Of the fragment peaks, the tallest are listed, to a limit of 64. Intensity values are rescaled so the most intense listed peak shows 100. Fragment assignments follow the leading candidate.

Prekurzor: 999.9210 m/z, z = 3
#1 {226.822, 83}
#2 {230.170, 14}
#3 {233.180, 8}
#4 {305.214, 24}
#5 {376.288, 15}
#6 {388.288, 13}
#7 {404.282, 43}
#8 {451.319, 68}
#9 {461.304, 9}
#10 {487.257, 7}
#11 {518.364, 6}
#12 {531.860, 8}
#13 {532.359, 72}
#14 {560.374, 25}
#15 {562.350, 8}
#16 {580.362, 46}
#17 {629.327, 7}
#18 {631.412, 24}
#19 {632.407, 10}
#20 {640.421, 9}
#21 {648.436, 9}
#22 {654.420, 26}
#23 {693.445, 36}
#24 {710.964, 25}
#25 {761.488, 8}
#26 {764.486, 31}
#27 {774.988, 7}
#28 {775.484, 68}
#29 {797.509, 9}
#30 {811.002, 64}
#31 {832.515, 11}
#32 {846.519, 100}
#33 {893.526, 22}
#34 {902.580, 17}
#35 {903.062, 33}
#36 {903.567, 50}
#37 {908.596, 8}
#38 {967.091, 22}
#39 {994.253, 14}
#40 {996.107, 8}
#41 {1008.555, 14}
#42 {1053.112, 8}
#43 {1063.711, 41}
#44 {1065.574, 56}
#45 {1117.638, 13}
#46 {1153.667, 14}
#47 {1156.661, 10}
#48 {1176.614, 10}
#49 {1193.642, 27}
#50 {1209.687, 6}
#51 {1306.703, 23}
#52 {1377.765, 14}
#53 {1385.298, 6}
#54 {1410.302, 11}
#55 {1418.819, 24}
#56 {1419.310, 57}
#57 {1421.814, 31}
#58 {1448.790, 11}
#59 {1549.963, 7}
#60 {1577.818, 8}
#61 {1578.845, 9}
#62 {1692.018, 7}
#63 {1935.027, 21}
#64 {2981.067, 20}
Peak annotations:
m/z 305.214: intact tag
m/z 376.288: a1
m/z 404.282: b1
m/z 451.319: y1
m/z 461.304: b2
m/z 487.257: int. PFLE
m/z 532.359: b5++
m/z 560.374: b3
m/z 562.350: y2-H2O
m/z 580.362: y2
m/z 629.327: int. PFLEAA
m/z 631.412: b4
m/z 654.420: b7++
m/z 693.445: y3
m/z 710.964: b8++
m/z 764.486: y4
m/z 775.484: b9++
m/z 811.002: b10++
m/z 846.519: b11++
m/z 893.526: y5
m/z 903.062: b12++
m/z 903.567: b12++ 13C
m/z 967.091: b13++
m/z 1008.555: y6
m/z 1053.112: b15++
m/z 1063.711: b5
m/z 1065.574: y7
m/z 1117.638: b16++
m/z 1176.614: y8-NH3
m/z 1193.642: y8
m/z 1209.687: b18++
m/z 1377.765: y10
m/z 1448.790: y11
m/z 1549.963: b9
m/z 1692.018: b11
m/z 1935.027: y15
Likeliest peptide: (tmtpro)-VGVAK(tmtpro)PFLEAALQGDEALEK(tmtpro) [0.99]
Modified residues: a TMTpro tag on the N-terminus, a TMTpro tag on K5 and a TMTpro tag on K20; Calculated mass: 2996.7368 Da; Intensity explained: 70%; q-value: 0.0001; Protein match: Isopentenyl-diphosphate delta-isomerase (fni, Q6MMK2); Location: 297-316; Residues whose order the peaks leave open: P6-F7

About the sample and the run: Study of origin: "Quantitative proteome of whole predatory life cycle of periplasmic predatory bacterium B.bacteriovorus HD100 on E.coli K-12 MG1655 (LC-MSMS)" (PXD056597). Taxonomy: Bdellovibrio bacteriovorus HD100. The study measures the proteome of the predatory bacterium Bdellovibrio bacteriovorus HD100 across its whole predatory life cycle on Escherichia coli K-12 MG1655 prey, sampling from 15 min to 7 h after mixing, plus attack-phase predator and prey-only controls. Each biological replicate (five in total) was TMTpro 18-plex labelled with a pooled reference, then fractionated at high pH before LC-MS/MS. Experimental condition: strain: HD100 and K-12 MG1655; material: cell pellet; genotype: wild type; medium: Ca/HEPES buffer. The digesting enzyme was trypsin. The measurements were made on Orbitrap Fusion Lumos.